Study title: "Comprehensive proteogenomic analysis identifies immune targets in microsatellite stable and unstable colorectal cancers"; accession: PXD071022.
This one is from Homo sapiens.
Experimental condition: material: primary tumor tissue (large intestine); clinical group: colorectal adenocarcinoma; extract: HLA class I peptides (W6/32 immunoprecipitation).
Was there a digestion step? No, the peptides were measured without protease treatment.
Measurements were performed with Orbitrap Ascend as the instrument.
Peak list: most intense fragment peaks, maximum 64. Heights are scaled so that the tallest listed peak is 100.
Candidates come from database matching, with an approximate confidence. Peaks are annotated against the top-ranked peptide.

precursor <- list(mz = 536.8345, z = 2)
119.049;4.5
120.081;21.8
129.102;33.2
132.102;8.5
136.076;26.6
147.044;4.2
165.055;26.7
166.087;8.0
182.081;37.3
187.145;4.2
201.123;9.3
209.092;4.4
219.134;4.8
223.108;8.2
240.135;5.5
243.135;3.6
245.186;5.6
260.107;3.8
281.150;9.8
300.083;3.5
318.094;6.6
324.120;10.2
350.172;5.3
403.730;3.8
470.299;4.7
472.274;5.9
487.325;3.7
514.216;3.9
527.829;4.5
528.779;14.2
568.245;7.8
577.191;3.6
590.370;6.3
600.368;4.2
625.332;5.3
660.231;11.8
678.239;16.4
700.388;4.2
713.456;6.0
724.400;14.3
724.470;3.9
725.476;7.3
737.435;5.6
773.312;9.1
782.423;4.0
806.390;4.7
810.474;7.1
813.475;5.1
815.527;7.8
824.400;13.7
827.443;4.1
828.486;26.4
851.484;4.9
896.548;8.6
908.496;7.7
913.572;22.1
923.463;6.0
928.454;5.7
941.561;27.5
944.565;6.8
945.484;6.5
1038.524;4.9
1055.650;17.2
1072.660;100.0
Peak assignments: 132.102: y1 +L, 245.186: y2 +I, 815.527: y7, 944.565: y8 +E, 472.274: b4, 600.368: b5 +K, 713.456: b6 +I, 828.486: b7 +D, 941.561: b8 +I, 240.135: b2-H2O, 810.474: b7-H2O, 913.572: a8, 527.829: prec-H2O++, 1072.660: prec
Proposed sequence: KETLKIDIL
Posterior probability: 99%
Modifications: none
Elemental formula: C49H89N11O15
Monoisotopic mass: 1071.6540 Da
Intensity explained: 34%
Bond coverage: 7 of 8
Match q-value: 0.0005
Source protein: Gamma-interferon-inducible protein 16 (IFI16, Q16666)
Residues: 299-307
Order not shown by the fragments: T3-L4
Probable second peptide in the scan: KYKGIFNGF, 2+, precursor 537.29. Ions: 166.087: y1, 223.108: y2, 590.370: b5, 737.435: b6, 782.423: y7, 851.484: b7, 908.496: b8, 945.484: y8